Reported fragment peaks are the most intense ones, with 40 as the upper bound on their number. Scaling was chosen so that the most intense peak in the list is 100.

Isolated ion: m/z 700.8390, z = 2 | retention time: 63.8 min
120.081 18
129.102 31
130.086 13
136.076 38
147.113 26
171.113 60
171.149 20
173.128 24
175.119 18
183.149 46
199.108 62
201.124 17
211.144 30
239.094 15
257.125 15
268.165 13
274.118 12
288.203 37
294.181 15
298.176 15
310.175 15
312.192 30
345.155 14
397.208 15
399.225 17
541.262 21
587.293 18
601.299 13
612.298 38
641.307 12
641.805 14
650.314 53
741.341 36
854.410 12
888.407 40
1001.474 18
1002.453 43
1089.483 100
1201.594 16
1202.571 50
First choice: TPLSNFEAGSSYK
Conf.: secure, 99%
Mods: none | Formula: C62H93N15O22 | Calculated mass: 1399.6620 Da | Intensity explained: 80% | Bonds covered: 11 of 12 | Species: Phaffia rhodozyma | Measured neutral mass: 1399.663 Da
Assigned peaks: 147.113: y1; 310.175: y2; 397.208: y3; 541.262: y5; 612.298: y6; 741.341: y7; 888.407: y8; 1002.453: y9; 1089.483: y10; 1202.571: y11; 650.314: y12++; 199.108: b2; 312.192: b3; 399.225: b4; 129.102: y1-H2O; 130.086: y1-NH3; 641.307: y12-H2O++; 641.805: y12-NH3++; 294.181: b3-H2O; 171.113: a2; 173.128: int LS-CO; 183.149: int PL-CO; 201.124: int LS; 211.144: int PL; 298.176: int PLS; 120.081: F immonium; 136.076: Y immonium

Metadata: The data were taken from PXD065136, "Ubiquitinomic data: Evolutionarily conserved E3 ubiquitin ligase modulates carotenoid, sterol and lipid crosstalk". Organism(s): Phaffia rhodozyma. Sample details: strain: CBS 6938; genotype: wild type; material: cells; time: 12 h culture; extract: K-ε-GG ubiquitin remnant peptide enrichment. The enzyme used for digestion was trypsin. Fragment spectra were generated by HCD and measured on Q Exactive HF-X.